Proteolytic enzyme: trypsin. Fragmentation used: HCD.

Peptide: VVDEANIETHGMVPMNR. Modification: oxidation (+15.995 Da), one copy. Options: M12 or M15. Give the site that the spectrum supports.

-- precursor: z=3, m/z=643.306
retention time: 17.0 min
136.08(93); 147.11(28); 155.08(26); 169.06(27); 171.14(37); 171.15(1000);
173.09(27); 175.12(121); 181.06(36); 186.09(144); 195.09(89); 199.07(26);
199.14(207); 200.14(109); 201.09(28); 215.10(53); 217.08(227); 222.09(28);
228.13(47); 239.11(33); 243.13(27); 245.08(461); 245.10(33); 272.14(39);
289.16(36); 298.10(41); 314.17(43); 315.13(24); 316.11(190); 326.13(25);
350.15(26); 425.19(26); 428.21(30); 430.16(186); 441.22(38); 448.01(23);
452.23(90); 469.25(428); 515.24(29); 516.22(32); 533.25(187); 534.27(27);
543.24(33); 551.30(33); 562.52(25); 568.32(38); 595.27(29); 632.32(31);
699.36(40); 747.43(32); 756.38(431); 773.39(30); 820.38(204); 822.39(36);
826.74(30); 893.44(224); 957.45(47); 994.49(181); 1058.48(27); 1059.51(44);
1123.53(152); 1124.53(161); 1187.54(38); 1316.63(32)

The site is M15, that is, VVDEANIETHGMVPM[+15.9949]NR. y4 at 533.25 and y5 at 632.32 can be explained by M15 but not by M12.

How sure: confident
Peaks accounted for: 171.15 [a2]; 175.12 [y1]; 199.14 [b2]; 272.14 [y2-NH3]; 289.16 [y2]; 298.10 [internal DEA-H2O]; 314.17 [b3]; 315.13 [internal EAN]; 316.11 [internal DEA]; 326.13 [internal HGM]; 425.19 [internal HGMV]; 428.21 [internal EANI]; 430.16 [internal DEAN]; 469.25 [y4-CH4SO]; 515.24 [y4-H2O]; 516.22 [y4-NH3]; 533.25 [y4]; 568.32 [y5-CH4SO]; 632.32 [y5]; 699.36 [y6-CH4SO]; 756.38 [y7-CH4SO]; 820.38 [y7]; 893.44 [y8-CH4SO]; 957.45 [y8]; 994.49 [y9-CH4SO]; 1058.48 [y9]; 1123.53 [y10-CH4SO]; 1124.53 [y10-CH4SO isotope]; 1187.54 [y10]